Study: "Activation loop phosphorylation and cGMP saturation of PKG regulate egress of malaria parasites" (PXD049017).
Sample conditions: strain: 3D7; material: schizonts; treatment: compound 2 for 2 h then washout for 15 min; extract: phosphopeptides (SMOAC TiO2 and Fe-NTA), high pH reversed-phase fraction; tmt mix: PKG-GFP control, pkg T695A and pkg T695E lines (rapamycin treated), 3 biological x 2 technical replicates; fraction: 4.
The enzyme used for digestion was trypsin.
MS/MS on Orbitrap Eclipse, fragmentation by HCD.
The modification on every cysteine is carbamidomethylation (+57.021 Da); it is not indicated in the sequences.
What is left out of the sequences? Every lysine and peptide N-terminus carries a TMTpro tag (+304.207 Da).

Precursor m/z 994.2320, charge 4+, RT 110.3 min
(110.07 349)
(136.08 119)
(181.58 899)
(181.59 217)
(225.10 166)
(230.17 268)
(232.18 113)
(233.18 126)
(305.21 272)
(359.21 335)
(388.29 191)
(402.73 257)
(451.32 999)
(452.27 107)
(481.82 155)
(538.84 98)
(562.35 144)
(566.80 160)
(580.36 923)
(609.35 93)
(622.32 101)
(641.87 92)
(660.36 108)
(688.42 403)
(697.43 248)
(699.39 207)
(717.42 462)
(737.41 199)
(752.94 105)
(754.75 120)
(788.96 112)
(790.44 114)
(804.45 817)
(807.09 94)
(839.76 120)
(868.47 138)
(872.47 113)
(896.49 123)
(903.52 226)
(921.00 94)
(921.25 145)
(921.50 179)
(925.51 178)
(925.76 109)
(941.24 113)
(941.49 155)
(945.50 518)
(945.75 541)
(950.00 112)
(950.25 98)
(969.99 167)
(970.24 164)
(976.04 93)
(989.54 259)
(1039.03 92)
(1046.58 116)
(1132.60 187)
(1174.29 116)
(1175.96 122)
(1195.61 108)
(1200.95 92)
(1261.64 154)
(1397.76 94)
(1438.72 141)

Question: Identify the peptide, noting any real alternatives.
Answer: RKS[Phospho]NALDEACLELS[Phospho]EEVENDVSHEK
Chance of being right: 0.99

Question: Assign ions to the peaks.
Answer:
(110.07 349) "immonium H"
(136.08 119) "?"
(181.58 899) "?"
(181.59 217) "?"
(225.10 166) "int SH"
(230.17 268) "?"
(232.18 113) "?"
(233.18 126) "?"
(305.21 272) "intact tag"
(359.21 335) "y3^2"
(388.29 191) "?"
(402.73 257) "y4^2"
(451.32 999) "y1"
(452.27 107) "y5^2"
(481.82 155) "b3-H3PO4^2"
(538.84 98) "b4-H3PO4^2"
(562.35 144) "y2-H2O"
(566.80 160) "y7^2"
(580.36 923) "y2"
(609.35 93) "?"
(622.32 101) "y8-H2O^2"
(641.87 92) "?"
(660.36 108) "?"
(688.42 403) "b7-H3PO4^2"
(697.43 248) "?"
(699.39 207) "?"
(717.42 462) "y3"
(737.41 199) "b7^2"
(752.94 105) "b8-H3PO4^2"
(754.75 120) "?"
(788.96 112) "?"
(790.44 114) "?"
(804.45 817) "y4"
(807.09 94) "?"
(839.76 120) "?"
(868.47 138) "b10-H3PO4^2"
(872.47 113) "?"
(896.49 123) "?"
(903.52 226) "y5"
(921.00 94) "?"
(921.25 145) "?"
(921.50 179) "?"
(925.51 178) "?"
(925.76 109) "?"
(941.24 113) "?"
(941.49 155) "?"
(945.50 518) "?"
(945.75 541) "?"
(950.00 112) "?"
(950.25 98) "?"
(969.99 167) "?"
(970.24 164) "?"
(976.04 93) "?"
(989.54 259) "b12-H3PO4^2"
(1039.03 92) "?"
(1046.58 116) "?"
(1132.60 187) "y7"
(1174.29 116) "?"
(1175.96 122) "?"
(1195.61 108) "?"
(1200.95 92) "?"
(1261.64 154) "y8"
(1397.76 94) "?"
(1438.72 141) "?"

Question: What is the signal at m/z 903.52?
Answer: The identity of the m/z 903.52 peak is y5: the last 5 residues (VSHEK), charge 1+.

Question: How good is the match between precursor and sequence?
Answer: Using the theoretical m/z of 994.2323, one obtains an error of -0.3 ppm.

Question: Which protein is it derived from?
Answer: Chromatin assembly factor 1 protein WD40 domain, putative (PF3D7_0110700, Q8I238), residues 10 to 34.